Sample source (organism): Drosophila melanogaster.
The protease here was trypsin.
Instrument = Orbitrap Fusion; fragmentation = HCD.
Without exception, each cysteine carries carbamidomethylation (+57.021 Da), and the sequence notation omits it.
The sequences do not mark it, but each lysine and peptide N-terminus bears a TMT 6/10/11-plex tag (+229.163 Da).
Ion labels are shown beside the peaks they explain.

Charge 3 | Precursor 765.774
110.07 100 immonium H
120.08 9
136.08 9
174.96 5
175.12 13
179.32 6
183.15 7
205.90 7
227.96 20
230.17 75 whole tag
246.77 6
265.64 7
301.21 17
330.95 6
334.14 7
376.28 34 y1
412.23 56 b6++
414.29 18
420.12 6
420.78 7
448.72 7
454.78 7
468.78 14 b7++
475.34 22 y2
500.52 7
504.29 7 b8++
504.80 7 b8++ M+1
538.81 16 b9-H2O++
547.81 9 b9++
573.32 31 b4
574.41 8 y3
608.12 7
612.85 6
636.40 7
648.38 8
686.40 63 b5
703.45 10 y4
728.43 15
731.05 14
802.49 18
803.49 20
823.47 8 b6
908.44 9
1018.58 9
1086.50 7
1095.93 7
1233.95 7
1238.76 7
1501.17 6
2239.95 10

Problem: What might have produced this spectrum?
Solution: GNTALHIASLAGQEEVVK
Probability correct: 99%

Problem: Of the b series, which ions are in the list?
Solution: b4, b5, b6, b7, b8 and b9.

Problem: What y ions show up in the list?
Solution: y1, y2, y3 and y4.

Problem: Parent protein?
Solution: Ankyrin 2, isoform U (Ank2, M9MRX4), residues 77 to 94 (shared; other genes: 1).